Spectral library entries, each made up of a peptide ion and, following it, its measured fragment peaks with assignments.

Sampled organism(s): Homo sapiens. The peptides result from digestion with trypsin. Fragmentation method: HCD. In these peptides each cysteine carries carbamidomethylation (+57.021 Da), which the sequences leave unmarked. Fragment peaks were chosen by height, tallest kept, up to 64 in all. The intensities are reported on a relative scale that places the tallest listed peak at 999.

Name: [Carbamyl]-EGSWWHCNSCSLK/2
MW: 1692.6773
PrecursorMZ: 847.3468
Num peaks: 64
129.102 163 y1-H2O
130.086 123 y1-NH3
136.076 61
147.113 169 y1
159.092 345 immonium W
173.056 110 b1
230.077 68 b2
254.114 116
260.196 115 y2
299.099 111 b3-H2O
317.110 151 b3
324.145 58 internal WH
325.150 203
343.162 182
347.227 104 y3
372.188 57
390.198 65
399.189 64
414.199 277
442.175 65
485.178 239 b4-H2O
485.238 148
486.173 74
503.218 189 y8 2+
507.263 79 y4
514.259 58
521.747 96
541.340 118
556.270 137
594.293 105 y5
596.254 122 y9 2+
605.290 75
639.399 57
689.293 84 y10 2+
696.333 81
708.337 190 y6
732.398 60
761.319 283 y12 2+
774.890 55
783.328 64
785.381 86
816.838 298
825.842 469
838.832 213 precursor-NH3 2+
851.349 59 y7-NH3
859.320 57
868.365 654 y7
888.415 97
896.436 67
945.425 72
987.412 57 y8-H2O
1005.424 999 y8
1042.483 309
1081.674 605
1168.523 62
1191.501 419 y9
1255.555 88
1277.820 248
1278.808 135
1326.595 78
1353.539 97
1373.484 59
1377.596 69 y10
1416.480 69 b11-H2O
Confidence: 0.99